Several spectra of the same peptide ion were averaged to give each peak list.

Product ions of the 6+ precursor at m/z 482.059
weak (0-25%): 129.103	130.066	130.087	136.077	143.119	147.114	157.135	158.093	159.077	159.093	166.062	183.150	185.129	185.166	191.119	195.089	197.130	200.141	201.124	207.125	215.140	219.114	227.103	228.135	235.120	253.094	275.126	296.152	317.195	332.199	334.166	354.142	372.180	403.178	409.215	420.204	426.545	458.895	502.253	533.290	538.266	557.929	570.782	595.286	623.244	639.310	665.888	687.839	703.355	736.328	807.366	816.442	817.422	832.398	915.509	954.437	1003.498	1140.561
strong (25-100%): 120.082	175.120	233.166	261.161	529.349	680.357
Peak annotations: 120.082 = imm. F, 233.166 = a2, 680.357 = y5, 261.161 = b2, 175.120 = y1, 817.422 = y6, 533.290 = y4, 235.120 = internal PH, 1003.498 = y7, 458.895 = y10+++, 157.135 = internal AI-CO, 570.782 = y8++, 215.140 = internal IT, 159.093 = imm. W, 420.204 = y3, 332.199 = b3, 687.839 = y10++, 639.310 = y9++, 409.215 = y6++, 200.141 = internal IN-CO, 1140.561 = y8, 197.130 = internal IT-H2O, 253.094 = internal DH, 275.126 = internal HH, 158.093 = y1-NH3, 207.125 = internal PH-CO, 426.545 = y9+++, 191.119 = internal FA-CO, 195.089 = internal HG, 185.129 = internal AI, 228.135 = internal IN, 403.178 = y3-NH3, 354.142 = internal TDH, 219.114 = internal FA, 372.180 = internal PHH, 502.253 = y7++
Peptide call: LFAITDHGPDMEDAPHHWHFINMR (90%)
Elemental formula: C130H183N37O35S2; Theoretical neutral mass: 2886.3119 Da; Matched intensity: 65%; Bond coverage: 11 of 23; Species: Escherichia coli; Residues whose order the peaks leave open: L1-F2, I4-A14, N22-M23

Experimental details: The material is from Escherichia coli. Ion dissociation was performed by HCD.